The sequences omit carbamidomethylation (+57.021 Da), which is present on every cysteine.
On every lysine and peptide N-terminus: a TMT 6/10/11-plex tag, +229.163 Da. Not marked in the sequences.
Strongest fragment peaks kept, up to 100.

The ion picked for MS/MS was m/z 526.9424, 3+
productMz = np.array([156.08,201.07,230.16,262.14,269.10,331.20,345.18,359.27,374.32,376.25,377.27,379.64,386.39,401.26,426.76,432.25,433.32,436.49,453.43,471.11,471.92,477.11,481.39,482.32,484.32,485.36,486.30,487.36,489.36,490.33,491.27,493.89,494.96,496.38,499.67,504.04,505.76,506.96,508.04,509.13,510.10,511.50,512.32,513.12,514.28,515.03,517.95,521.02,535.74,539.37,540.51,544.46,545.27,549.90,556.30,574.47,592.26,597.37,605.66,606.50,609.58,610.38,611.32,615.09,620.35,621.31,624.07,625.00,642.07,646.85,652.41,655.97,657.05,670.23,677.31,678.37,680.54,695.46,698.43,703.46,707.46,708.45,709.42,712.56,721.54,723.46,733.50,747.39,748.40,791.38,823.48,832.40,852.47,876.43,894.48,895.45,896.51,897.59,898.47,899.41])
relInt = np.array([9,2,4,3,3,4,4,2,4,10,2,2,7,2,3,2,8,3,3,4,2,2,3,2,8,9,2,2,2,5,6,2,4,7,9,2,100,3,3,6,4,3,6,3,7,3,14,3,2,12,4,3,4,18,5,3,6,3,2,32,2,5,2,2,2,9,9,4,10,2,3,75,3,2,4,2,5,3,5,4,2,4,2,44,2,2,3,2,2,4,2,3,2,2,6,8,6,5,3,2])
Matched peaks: b10++ = 655.97, b11++ = 712.56, b9++ = 606.50, b8++ = 549.90, b3+ or b7++ = 485.36, y1+ = 156.08, y5+ = 610.38, b4+ = 556.30, b1+ = 331.20, y4+ = 481.39, y2+ = 269.10, b6+ = 832.40, y6+ = 747.39, y5+ isotope = 611.32
Sequence: TPGAM[Oxidation]EHELVLH
Conf.: strong
Competing matches: TP[Oxidation]GAMEHELVLH - very weak
Modifications: oxidation on M5 | Molecular formula: C66[13C]4H112N17[15N]O21S | Monoisotopic mass: 1577.8075 Da | Error: -1.3 ppm | Matched intensity: 33% | Cleavages seen: 8 of 11 | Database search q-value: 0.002 | Neutral mass: 1577.805 Da

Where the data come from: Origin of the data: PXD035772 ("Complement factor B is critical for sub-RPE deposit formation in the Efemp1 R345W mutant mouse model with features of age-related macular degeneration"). The sample analysed here came from Mus musculus. The peptides come from proteins digested with trypsin. The peptide ions were fragmented by CID; the mass spectrometer was Orbitrap Fusion Lumos. Fragment m/z values are accurate only to about 0.5.